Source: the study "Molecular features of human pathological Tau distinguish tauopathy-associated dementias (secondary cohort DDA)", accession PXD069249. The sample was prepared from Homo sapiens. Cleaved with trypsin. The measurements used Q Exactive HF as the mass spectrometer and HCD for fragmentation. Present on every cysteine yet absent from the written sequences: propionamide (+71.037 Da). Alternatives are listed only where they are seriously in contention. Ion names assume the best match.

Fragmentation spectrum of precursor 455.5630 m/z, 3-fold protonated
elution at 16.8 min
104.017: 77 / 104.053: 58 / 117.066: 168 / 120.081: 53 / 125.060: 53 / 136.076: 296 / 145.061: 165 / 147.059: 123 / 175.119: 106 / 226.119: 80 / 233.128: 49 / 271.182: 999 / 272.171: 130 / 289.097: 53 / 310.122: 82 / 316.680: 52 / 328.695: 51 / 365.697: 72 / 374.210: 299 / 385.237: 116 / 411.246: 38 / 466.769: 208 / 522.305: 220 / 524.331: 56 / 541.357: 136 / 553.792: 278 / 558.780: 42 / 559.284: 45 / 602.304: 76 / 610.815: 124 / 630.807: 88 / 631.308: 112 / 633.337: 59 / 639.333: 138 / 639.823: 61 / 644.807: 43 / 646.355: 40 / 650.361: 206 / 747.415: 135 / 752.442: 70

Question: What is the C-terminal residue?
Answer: That is arginine (R).

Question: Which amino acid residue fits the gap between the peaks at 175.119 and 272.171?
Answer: The distance between the peaks is 97.052, which fits the residue mass of proline (P), 97.053.

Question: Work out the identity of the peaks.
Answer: 271.182 = y4(2+) | 136.076 = imm. Y | 553.792 = y8(2+) | 466.769 = y7(2+) | 117.066 = a2 | 145.061 = b2 | 541.357 = y4 | 272.171 = y2 | 610.815 = y9(2+) | 385.237 = y6(2+) | 631.308 = y10-17(2+) M+1 | 175.119 = y1 | 630.807 = y10-17(2+) | 602.304 = y9-17(2+) | 752.442 = y6-17 | 524.331 = y4-17 | 289.097 = NC internal | 328.695 = y5(2+) | 411.246 = y3-17

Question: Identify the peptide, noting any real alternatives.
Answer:
#1 SGNCYLDIRPR 99%

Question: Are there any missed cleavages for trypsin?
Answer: Zero.